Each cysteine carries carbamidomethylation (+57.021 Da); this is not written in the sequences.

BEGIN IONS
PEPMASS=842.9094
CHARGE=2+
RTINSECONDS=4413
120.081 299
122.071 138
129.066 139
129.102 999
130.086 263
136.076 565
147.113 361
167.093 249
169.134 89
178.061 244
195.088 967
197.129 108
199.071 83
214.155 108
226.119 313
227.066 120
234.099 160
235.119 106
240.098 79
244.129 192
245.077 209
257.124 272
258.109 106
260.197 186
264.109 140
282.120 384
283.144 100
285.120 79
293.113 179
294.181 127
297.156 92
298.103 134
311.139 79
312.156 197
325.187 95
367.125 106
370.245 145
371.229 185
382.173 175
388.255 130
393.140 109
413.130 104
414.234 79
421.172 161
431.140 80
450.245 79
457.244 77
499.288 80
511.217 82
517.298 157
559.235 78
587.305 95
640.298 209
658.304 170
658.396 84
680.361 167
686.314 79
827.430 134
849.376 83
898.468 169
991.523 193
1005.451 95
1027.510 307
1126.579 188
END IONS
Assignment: EDADKVEAFYEQIK, 99%
Elemental formula: C75H113N17O27 | Precursor mass error: +3.0 ppm | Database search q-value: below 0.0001 | Order not fixed by the main ion series: E1-D2, A3-D4
Peaks accounted for: 120.081 (immonium F) | 129.102 (y1-H2O) | 130.086 (y1-NH3) | 136.076 (immonium Y) | 147.113 (y1) | 227.066 (b2-H2O) | 245.077 (b2) | 260.197 (y2) | 298.103 (b3-H2O) | 370.245 (y3-H2O) | 371.229 (y3-NH3) | 382.173 (int(AFY)) | 388.255 (y3) | 413.130 (b4-H2O) | 414.234 (int(ADKV)) | 421.172 (int(YEQ)) | 431.140 (b4) | 499.288 (y4-H2O) | 511.217 (int(EAFY)) | 517.298 (y4) | 559.235 (b5) | 640.298 (b6-H2O) | 658.304 (b6) | 680.361 (y5) | 827.430 (y6) | 898.468 (y7) | 1005.451 (b9) | 1027.510 (y8) | 1126.579 (y9)

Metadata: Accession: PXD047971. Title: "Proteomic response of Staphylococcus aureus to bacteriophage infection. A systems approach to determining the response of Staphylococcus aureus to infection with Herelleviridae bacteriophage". Source species: Staphylococcus aureus. Sample conditions: strain: SA191REV (sequence type 239); material: cells; medium: LB. The proteins were cleaved with trypsin. Mass spectrometer: Q Exactive HF.